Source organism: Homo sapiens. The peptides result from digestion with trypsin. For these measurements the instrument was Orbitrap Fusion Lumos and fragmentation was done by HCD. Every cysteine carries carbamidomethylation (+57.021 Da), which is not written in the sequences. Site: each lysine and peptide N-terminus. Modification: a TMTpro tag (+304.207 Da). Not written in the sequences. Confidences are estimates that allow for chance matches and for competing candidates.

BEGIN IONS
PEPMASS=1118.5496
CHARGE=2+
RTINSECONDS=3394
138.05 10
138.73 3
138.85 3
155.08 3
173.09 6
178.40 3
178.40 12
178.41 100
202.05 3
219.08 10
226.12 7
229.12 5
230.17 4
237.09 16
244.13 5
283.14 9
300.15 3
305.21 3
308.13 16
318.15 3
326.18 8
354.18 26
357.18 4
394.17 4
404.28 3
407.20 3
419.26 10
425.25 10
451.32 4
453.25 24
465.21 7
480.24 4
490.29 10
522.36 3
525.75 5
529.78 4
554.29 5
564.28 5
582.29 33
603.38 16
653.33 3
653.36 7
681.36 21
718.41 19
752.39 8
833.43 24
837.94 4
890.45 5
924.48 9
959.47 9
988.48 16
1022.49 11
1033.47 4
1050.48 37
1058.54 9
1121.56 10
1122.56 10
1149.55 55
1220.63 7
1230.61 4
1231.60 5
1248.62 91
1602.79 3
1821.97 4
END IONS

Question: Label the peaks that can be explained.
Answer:
237.09,y(2) +M(+15.99)A
308.13,y(3) +A
407.20,y(4) +V
988.48,y(11)
419.26,b(1) +N
490.29,b(2) +A
603.38,b(3) +I
718.41,b(4) +D
833.43,b(5) +D
890.45,b(6) +G
1050.48,b(7) +C
1149.55,b(8) +V
1248.62,b(9) +V
173.09,y(2)-CH4SO
219.08,y(2)-H2O
244.13,y(3)-CH4SO
924.48,y(11)-CH4SO
1033.47,b(7)-NH3
1230.61,b(9)-H2O
1231.60,b(9)-NH3
1022.49,a(7)
1121.56,a(8)
1220.63,a(9)
155.08,internal-PG
226.12,internal-PGA
229.12,internal-ID
283.14,internal-PGAG
300.15,internal-AID
318.15,internal-VAM(+15.99)
354.18,internal-PGAGA
357.18,internal-GAVE
453.25,internal-PGAGAV
305.21,whole tag
1122.56,a(8) M+1

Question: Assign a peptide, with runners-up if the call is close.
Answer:
1) NAIDDGCVVPGAGAVEVAM(+15.99)A (0.99)

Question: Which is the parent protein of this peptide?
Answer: T-complex protein 1 subunit zeta (CCT6A, P40227), residues 400 to 419.

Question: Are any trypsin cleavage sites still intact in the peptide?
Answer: No site was missed.

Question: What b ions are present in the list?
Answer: b1, b2, b3, b4, b5, b6, b7, b8 and b9.

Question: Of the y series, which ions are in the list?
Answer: y2, y3, y4 and y11.